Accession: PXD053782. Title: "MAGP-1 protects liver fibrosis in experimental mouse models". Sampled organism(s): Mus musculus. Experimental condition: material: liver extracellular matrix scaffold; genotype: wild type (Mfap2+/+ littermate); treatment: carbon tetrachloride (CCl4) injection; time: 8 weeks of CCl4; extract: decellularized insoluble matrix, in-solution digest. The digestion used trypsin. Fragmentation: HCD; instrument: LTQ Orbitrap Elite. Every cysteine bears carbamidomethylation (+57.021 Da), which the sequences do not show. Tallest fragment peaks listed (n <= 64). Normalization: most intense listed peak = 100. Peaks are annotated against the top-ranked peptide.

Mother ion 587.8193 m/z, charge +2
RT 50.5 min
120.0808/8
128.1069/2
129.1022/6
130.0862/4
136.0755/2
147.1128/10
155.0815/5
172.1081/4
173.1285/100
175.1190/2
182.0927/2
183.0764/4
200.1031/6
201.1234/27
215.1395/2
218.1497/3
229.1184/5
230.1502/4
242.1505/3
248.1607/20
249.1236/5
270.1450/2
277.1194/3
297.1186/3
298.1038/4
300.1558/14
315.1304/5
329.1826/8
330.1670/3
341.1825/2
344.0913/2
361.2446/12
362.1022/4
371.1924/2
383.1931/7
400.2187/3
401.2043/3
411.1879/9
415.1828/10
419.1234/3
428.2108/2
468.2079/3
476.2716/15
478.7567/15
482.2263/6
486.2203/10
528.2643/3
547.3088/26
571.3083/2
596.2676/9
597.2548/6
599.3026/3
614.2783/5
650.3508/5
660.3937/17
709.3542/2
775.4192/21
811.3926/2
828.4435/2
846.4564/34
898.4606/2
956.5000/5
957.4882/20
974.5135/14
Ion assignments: y1-18 = 129.1022; y1-17 = 130.0862; y1 = 147.1128; int(QA-28) = 172.1081; a2 = 173.1285; int(QA) = 200.1031; b2 = 201.1234; int(IT) = 215.1395; int(DL) = 229.1184; y2-18 = 230.1502; int(LQ) = 242.1505; y2 = 248.1607; int(ADL) = 300.1558; int(QAD) = 315.1304; b3 = 329.1826; int(DIT) = 330.1670; y3 = 361.2446; int(ADLA) = 371.1924; b4-17 = 383.1931; b4 = 400.2187; int(ADIT) = 401.2043; int(DLAD) = 415.1828; int(LQAD) = 428.2108; y4 = 476.2716; y9-18(2+) = 478.7567; y5 = 547.3088; y6 = 660.3937; y7 = 775.4192; y8-18 = 828.4435; y8 = 846.4564; y9-18 = 956.5000; y9-17 = 957.4882; y9 = 974.5135
Putative peptide: SLQADLADITK (very strong)
Formula: C50H87N13O19
Mass error: -0.1 ppm
Intensity explained: 78%
Backbone bonds with an ion: 9 of 10
Residues whose order the peaks leave open: S1-L2